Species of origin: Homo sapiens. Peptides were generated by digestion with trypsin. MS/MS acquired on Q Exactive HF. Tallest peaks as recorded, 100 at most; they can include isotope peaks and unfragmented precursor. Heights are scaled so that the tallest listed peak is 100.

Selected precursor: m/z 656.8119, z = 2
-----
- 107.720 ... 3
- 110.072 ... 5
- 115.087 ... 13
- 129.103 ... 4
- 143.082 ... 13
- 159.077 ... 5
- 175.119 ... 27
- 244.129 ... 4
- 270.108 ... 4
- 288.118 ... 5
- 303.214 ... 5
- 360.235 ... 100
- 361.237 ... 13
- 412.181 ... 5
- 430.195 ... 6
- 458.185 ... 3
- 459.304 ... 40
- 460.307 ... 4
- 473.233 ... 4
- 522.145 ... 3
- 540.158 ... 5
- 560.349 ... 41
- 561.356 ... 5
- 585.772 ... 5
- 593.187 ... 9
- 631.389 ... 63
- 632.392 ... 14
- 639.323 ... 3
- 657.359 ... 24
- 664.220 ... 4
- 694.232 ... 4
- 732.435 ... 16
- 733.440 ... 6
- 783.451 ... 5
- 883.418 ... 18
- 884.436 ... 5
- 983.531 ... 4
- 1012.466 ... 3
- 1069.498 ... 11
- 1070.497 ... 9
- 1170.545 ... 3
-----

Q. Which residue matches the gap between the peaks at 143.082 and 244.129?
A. The distance between the peaks is 101.047, which fits the residue mass of threonine (T), 101.048.

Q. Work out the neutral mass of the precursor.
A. 1311.609 Da, the result of (m/z minus 1.00728) times 2.

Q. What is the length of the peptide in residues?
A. Length: 13 residues.

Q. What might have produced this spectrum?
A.
- AATGEC(+47.98)TATVGKR (prob. 90%)

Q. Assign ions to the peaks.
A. 115.087 is a2, 143.082 is b2, 159.077 is TG internal, 175.119 is y1, 244.129 is b3, 270.108 is TGE-H2O internal, 288.118 is TGE internal, 303.214 is y2, 360.235 is y3, 361.237 is y3 isotope, 412.181 is b5-H2O, 430.195 is b5, 459.304 is y4, 460.307 is y4 isotope, 560.349 is y5, 561.356 is y5 isotope, 585.772 is y11 2+, 631.389 is y6, 632.392 is y6 isotope, 664.220 is b7-H2O, 732.435 is y7, 733.440 is y7 isotope, 883.418 is y8, 1012.466 is y9, 1069.498 is y10, 1070.497 is y10 isotope, 1170.545 is y11

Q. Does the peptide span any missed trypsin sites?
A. 1 in total, after K12.

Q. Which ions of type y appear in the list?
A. y1, y2, y3, y4, y5, y6, y7, y8, y9, y10 and y11.